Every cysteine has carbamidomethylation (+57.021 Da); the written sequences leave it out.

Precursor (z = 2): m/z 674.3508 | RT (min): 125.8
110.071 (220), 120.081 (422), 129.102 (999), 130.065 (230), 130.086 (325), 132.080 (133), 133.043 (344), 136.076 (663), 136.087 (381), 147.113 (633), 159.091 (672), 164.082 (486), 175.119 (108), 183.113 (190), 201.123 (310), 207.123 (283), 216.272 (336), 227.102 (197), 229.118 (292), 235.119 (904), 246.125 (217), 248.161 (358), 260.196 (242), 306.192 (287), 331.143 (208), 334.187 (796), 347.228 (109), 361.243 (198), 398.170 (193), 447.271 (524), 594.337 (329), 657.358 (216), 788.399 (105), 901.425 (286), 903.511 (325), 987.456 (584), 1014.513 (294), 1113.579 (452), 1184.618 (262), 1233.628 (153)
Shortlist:
  (+26)-HAVIFYDDLTK: very likely
Theoretical neutral mass: 1346.6871 Da
Error: -0.0 ppm
Cleavages seen: 8 of 10
Peak assignments:
110.071 220 Imm-H
120.081 422 Imm-F
129.102 999 y1-H2O
130.065 230 unknown
130.086 325 y1-NH3
132.080 133 unknown
133.043 344 unknown
136.076 663 Imm-Y
136.087 381 a1
147.113 633 y1
159.091 672 unknown
164.082 486 b1
175.119 108 unknown
183.113 190 unknown
201.123 310 DL-CO internal
207.123 283 a2
216.272 336 unknown
227.102 197 unknown
229.118 292 DL internal
235.119 904 b2
246.125 217 unknown
248.161 358 y2
260.196 242 unknown
306.192 287 a3
331.143 208 unknown
334.187 796 b3
347.228 109 unknown
361.243 198 y3
398.170 193 unknown
447.271 524 b4
594.337 329 b5
657.358 216 unknown
788.399 105 unknown
901.425 286 y7
903.511 325 unknown
987.456 584 b8
1014.513 294 y8
1113.579 452 y9
1184.618 262 y10
1233.628 153 unknown

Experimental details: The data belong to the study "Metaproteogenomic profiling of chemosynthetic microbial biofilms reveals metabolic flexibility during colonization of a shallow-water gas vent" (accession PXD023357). Sample conditions: organism: microbial mat metagenome (Epsilon- and Gammaproteobacteria); material: filamentous microbial biofilm; setting: shallow-water marine gas vent, about 3 m depth; extract: total protein, Laemmli buffer and urea, in-gel trypsin digest; method: label-free nanoLC-MS/MS, C18, Q Exactive HF, data-dependent acquisition. enzyme=trypsin.